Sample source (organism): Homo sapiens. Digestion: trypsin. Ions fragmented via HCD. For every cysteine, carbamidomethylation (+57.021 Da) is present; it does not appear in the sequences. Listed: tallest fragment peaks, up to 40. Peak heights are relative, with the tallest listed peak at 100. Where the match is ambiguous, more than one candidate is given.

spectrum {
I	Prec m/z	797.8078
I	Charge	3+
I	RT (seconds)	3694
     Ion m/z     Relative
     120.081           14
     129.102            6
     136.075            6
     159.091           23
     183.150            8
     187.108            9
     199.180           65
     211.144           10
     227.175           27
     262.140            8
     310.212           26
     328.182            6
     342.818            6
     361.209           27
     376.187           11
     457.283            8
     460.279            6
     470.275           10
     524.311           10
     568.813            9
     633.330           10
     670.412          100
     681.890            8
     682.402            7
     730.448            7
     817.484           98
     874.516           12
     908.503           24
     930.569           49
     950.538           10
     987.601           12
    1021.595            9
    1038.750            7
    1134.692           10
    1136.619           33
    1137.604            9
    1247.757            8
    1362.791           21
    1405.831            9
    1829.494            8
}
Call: IIWGYKILFLDVLFPLVVDK (firm, 99%)
Formula: C122H187N23O26
Calculated mass: 2390.4018 Da
Error: -0.1 ppm
Fragment ions: 262.140 [y2] | 361.209 [y3] | 460.279 [y4] | 670.412 [y6] | 817.484 [y7] | 930.569 [y8] | 227.175 [b2] | 470.275 [b4] | 633.330 [b5] | 874.516 [b7] | 987.601 [b8] | 1247.757 [b10] | 1362.791 [b11] | 681.890 [b11++] | 129.102 [y1-H2O] | 199.180 [a2] | 183.150 [int PL-CO] | 211.144 [int PL] | 310.212 [int PLV] | 376.187 [int FLD] | 457.283 [int VLFP] | 524.311 [int PLVVD] | 120.081 [Imm-F] | 136.075 [Imm-Y] | 159.091 [Imm-W]